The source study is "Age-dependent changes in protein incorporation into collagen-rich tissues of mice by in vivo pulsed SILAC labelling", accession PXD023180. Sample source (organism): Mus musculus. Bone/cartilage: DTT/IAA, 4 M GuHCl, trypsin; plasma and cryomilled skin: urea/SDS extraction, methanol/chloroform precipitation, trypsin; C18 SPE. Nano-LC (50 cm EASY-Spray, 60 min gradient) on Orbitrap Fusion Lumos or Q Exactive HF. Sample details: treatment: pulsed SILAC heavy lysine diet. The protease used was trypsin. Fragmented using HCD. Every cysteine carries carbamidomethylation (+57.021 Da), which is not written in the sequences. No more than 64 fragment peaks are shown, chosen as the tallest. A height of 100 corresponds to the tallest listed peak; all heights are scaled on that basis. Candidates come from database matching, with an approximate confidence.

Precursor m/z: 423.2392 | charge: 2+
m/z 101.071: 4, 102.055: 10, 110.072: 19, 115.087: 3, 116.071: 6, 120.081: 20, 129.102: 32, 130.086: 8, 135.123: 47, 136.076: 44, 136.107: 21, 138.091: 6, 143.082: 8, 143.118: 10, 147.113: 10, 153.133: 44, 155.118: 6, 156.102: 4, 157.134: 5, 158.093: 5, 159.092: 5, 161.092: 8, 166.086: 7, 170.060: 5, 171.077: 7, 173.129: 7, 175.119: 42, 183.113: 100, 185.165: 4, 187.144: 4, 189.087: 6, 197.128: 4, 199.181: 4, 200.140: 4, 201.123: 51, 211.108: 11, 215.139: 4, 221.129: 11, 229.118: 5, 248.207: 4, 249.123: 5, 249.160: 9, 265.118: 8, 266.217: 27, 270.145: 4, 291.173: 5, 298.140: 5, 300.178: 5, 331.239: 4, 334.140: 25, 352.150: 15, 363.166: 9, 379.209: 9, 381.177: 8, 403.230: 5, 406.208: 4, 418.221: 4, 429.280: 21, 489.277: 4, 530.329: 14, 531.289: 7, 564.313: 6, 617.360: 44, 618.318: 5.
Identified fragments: 153.133 [y1 +K[+6.0201]] | 266.217 [y2 +I] | 429.280 [y3 +Y] | 530.329 [y4 +T] | 617.360 [y5 +S] | 229.118 [b2 +EV] | 135.123 [y1-18] | 136.107 [y1-17] | 248.207 [y2-18] | 300.178 [y5-18^2] | 211.108 [b2-18] | 298.140 [b3-18] | 102.055 [a1] | 201.123 [a2] | 334.140 [int(STY-18)] | 352.150 [int(STY)] | 136.076 [Y immonium]
Likeliest peptide: EVSTYIK[+6.0201] 99%
Source protein: Elongation factor 1-alpha 1 (Eef1a1, P10126)
Protein positions: 173-179
Species: Mus musculus
Measured neutral mass: 844.464 Da
Stretches of unproven order: E1-V2